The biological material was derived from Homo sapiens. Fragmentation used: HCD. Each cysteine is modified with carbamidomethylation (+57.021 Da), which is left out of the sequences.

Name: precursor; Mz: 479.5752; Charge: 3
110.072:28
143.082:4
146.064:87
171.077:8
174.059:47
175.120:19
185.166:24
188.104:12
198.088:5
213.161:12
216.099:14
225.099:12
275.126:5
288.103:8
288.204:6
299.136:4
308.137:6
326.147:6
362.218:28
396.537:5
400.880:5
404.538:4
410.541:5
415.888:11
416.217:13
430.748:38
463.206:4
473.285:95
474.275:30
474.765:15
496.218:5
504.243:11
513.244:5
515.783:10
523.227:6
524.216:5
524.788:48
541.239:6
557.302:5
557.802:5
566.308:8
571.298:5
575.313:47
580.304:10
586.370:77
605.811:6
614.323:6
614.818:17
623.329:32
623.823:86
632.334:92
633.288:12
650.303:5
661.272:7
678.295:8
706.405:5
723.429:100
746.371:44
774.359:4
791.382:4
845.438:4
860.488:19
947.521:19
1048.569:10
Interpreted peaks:
* 175.120 = y1
* 288.204 = y2
* 473.285 = y4
* 586.370 = y5
* 723.429 = y6
* 362.218 = y6++
* 860.488 = y7
* 430.748 = y7++
* 947.521 = y8
* 1048.569 = y9
* 524.788 = y9++
* 575.313 = y10++
* 632.334 = y11++
* 174.059 = b1
* 288.103 = b2
* 706.405 = y6-NH3
* 515.783 = y9-H2O++
* 566.308 = y10-H2O++
* 623.329 = y11-H2O++
* 623.823 = y11-NH3++
* 146.064 = a1
* 188.104 = internal-NT-CO
* 198.088 = internal-NT-H2O
* 216.099 = internal-NT
* 225.099 = internal-SH
* 275.126 = internal-HH
* 308.137 = internal-TSH-H2O
* 326.147 = internal-TSH
* 463.206 = internal-TSHH
* 110.072 = H immonium
Interpretation: [+42.0106]-MNTTSHHIGQLR
ID confidence: almost certain
Mods: acetylation on the N-terminus
Formula: C59H97N21O19S
Precursor mass error: +3.3 ppm
Intensity explained: 75%
Backbone bonds with an ion: 10 of 11
Observed mass: 1435.704 Da
Residues the ladder does not order: G9-Q10